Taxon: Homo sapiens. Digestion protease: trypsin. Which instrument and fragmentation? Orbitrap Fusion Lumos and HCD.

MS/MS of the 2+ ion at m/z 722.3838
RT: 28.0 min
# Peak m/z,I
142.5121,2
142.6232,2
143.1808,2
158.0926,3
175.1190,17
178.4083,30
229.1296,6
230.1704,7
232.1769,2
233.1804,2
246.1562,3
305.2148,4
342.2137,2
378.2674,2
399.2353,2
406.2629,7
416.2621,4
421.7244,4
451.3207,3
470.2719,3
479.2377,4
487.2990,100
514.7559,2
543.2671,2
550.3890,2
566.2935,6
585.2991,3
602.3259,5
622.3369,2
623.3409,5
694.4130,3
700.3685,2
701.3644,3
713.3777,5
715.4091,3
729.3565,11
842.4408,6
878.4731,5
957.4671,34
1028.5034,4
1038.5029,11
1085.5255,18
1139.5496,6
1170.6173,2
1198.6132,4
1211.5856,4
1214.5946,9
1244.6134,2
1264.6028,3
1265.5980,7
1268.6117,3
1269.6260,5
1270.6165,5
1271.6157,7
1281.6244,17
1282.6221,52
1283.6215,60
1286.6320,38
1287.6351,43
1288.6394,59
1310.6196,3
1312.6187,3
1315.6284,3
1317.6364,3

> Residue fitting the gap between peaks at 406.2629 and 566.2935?
It works out to 160.0306, which fits cysteine (C) with carbamidomethylation (residue mass 160.0306).

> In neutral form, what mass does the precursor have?
Evaluating 2 × (m/z − 1.00728) gives 1442.753 Da.

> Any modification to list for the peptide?
Yes, it bears a TMTpro tag on the N-terminus and carbamidomethylation on C2.

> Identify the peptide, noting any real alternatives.
[TMTpro]-TC[Carbamidomethyl]YLDAGLAR (prob. 99%)

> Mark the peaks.
* 158.0926 = y1-NH3+
* 175.1190 = y1+
* 229.1296 = y2-NH3+
* 246.1562 = y2+
* 305.2148 = cleaved tag
* 342.2137 = y3-NH3+
* 378.2674 = a1+
* 399.2353 = y4-NH3+
* 406.2629 = b1+
* 416.2621 = y4+
* 470.2719 = y5-NH3+
* 487.2990 = y5+
* 566.2935 = b2+
* 585.2991 = y6-NH3+
* 602.3259 = y6+
* 701.3644 = a3+
* 713.3777 = parent-H2O++
* 715.4091 = y7+
* 729.3565 = b3+
* 842.4408 = b4+
* 878.4731 = y8+
* 957.4671 = b5+
* 1028.5034 = b6+
* 1038.5029 = y9+
* 1085.5255 = b7+
* 1170.6173 = a8+
* 1198.6132 = b8+

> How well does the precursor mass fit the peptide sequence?
The calculated m/z is 722.3829, so the error is +1.3 ppm.